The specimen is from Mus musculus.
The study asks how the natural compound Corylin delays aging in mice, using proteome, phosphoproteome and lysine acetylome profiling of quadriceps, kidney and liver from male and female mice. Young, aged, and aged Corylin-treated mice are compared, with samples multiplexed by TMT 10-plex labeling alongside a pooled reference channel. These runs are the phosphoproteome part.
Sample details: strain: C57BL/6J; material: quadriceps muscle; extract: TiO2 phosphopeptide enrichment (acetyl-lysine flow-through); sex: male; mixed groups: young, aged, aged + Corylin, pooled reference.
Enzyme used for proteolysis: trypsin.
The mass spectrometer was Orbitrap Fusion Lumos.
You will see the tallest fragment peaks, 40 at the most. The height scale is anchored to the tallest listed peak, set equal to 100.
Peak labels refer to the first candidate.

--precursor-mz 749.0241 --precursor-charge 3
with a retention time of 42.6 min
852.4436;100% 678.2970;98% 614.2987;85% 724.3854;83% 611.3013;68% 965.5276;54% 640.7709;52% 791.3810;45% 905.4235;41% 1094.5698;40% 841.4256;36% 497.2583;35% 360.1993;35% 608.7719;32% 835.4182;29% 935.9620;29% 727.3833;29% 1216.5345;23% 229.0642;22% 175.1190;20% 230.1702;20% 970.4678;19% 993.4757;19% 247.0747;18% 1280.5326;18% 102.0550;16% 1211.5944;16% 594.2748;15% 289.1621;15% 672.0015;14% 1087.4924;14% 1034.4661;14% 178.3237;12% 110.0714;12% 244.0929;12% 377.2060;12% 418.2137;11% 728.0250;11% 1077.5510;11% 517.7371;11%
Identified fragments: 175.1190 (y1 +R) | 289.1621 (y2 +N) | 360.1993 (y3 +A) | 377.2060 (b1 +[TMT6plex]-M[Oxidation]) | 678.2970 (b4 +EGD) | 791.3810 (b5 +L) | 905.4235 (b6 +N) | 1034.4661 (b7 +E) | 614.2987 (b4-CH4SO) | 727.3833 (b5-CH4SO) | 841.4256 (b6-CH4SO) | 970.4678 (b7-CH4SO) | 102.0550 (imm. E) | 230.1702 (intact tag)
Possible peptides:
#1 [TMT6plex]-M[Oxidation]EGDLNEMEIQLSQANR and a sodium ion in place of a proton (+21.982 Da), position not fixed by the fragments [very likely]